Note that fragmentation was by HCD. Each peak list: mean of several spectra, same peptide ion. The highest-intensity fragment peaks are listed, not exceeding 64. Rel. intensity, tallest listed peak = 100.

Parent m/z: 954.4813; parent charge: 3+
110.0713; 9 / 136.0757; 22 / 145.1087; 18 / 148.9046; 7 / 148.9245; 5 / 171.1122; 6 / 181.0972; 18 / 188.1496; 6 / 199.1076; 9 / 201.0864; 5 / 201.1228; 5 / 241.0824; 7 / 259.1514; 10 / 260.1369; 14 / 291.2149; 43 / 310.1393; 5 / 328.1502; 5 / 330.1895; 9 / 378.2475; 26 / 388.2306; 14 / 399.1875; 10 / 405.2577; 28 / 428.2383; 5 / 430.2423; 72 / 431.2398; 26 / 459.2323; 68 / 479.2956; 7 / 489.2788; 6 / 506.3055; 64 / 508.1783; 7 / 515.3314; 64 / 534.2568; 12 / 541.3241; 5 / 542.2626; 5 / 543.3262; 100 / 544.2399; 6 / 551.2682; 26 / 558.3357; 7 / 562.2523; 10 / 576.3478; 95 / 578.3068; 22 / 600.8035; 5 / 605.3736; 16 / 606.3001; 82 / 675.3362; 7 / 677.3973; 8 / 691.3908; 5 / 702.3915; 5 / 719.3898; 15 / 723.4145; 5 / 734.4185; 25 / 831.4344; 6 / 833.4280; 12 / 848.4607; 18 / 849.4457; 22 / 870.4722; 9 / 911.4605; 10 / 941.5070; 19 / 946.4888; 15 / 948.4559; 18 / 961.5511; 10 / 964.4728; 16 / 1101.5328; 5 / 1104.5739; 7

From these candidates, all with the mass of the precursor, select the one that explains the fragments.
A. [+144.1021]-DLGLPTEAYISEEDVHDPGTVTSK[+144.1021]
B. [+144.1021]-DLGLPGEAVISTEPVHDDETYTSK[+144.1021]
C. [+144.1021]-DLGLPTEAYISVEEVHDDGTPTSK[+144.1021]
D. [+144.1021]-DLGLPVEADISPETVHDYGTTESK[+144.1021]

C
b and y ion matches: 9 for A, 6 for B, 17 for C and 5 for D.

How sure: secure
What each peak is:
- 110.0713: Imm-H
- 136.0757: Imm-Y
- 145.1087: intact tag
- 171.1122: internal-LG
- 181.0972: internal-PT-H2O
- 199.1076: internal-PT
- 201.0864: internal-EA
- 201.1228: internal-IS
- 260.1369: b1
- 291.2149: y1
- 310.1393: internal-PTE-H2O
- 328.1502: internal-PTE
- 378.2475: y2
- 399.1875: internal-PTEA
- 430.2423: b3
- 431.2398: b3 13C
- 479.2956: y3
- 515.3314: a4
- 542.2626: y9-H2O(2+)
- 543.3262: b4
- 551.2682: y9(2+)
- 558.3357: y4-H2O
- 562.2523: internal-PTEAY
- 576.3478: y4
- 600.8035: y10(2+)
- 675.3362: internal-PTEAYI
- 677.3973: y5
- 723.4145: b6-H2O
- 734.4185: y6
- 831.4344: y7-H2O
- 849.4457: y7
- 870.4722: b7
- 941.5070: b8
- 964.4728: y8
- 1101.5328: y9
- 1104.5739: b9